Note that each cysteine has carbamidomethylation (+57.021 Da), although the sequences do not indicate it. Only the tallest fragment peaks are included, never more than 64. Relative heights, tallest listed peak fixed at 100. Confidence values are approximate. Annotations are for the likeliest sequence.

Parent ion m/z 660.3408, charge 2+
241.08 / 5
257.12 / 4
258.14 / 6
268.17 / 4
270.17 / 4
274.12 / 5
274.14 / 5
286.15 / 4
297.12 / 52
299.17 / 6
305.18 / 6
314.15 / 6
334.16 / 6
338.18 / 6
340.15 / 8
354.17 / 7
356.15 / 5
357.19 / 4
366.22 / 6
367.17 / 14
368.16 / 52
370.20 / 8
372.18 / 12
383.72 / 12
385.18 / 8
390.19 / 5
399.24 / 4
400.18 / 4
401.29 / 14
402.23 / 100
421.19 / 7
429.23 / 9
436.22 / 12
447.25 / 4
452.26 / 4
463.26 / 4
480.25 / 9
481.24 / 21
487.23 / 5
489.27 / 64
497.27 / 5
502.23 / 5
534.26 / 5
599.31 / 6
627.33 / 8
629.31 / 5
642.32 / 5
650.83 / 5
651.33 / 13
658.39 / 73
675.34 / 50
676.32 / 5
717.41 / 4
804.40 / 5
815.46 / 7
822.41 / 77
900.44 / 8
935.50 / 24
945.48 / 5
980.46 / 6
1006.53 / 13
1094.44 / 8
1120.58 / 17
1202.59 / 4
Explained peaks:
y3	305.18
y4	402.23
y5	489.27
y6	675.34
y6++	338.18
y7	822.41
y8	935.50
y9	1006.53
y10	1120.58
b3	314.15
b4	385.18
y7-H2O	804.40
b3-NH3	297.12
b4-H2O	367.17
b4-NH3	368.16
b5-H2O	480.25
b5-NH3	481.24
b6-H2O	627.33
b8-H2O	900.44
a4	357.19
precursor-H2O++	651.33
int ANA	257.12
int WS	274.12
int NAL	299.17
int FW	334.16
int FWS	421.19
Match: QANALFWSPTGK
Confidence: very high
Backbone bonds with an ion: 8 of 11; Residues whose order the peaks leave open: Q1-A2, T10-K12

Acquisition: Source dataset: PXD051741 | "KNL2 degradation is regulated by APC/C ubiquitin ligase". Origin (species): Arabidopsis thaliana. The sample: extract: IgG bead affinity purification, in-gel tryptic digest. Peptides were generated by digestion with trypsin. MS used: maXis.